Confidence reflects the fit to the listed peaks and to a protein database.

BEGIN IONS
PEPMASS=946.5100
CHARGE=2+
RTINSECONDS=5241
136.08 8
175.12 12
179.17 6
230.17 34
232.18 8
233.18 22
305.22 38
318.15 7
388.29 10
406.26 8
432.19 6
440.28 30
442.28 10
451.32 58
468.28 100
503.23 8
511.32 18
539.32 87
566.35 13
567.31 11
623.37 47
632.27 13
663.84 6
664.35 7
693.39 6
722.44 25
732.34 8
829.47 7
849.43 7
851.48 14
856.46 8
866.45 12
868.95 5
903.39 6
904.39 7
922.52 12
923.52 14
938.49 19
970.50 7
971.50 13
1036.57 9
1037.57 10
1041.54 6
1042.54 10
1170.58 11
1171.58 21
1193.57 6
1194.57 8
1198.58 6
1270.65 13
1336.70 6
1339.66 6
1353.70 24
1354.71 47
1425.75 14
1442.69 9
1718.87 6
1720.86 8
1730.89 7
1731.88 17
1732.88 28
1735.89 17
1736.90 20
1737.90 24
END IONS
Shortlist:
1) [+304.2071]-YAPGYNAEVGDK[+304.2071] 0.99
Calculated mass: 1890.9973 Da
Mass error: +4.3 ppm
Backbone bonds with an ion: 10 of 11
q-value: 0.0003
Protein: NADH dehydrogenase [ubiquinone] 1 alpha subcomplex subunit 10, mitochondrial (Ndufa10, Q99LC3)
Order taken from the database: P3-G4
Fragment assignments:
b1	468.28
b2	539.32
y1	451.32
y3	623.37
intact tag	305.22
a1	440.28
y4	722.44
y10	1353.70
a2	511.32
y5	851.48
int(PGYNAE)	632.27
y2	566.35
y6	922.52
b8	1170.58
y7 iso1	1037.57
y7	1036.57
b5	856.46
imm Y	136.08
int(PGYNA)	503.23
b6	970.50
int(PGY)	318.15
int(PGYN)	432.19
b4	693.39
b7	1041.54

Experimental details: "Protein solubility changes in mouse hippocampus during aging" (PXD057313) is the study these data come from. Organism: Mus musculus. Conditions of this sample: run type: fraction series; material: hippocampus; fraction: 40. Proteolysis was carried out with trypsin. Mass spectrometer: Orbitrap Exploris 480. Fragmentation method: HCD.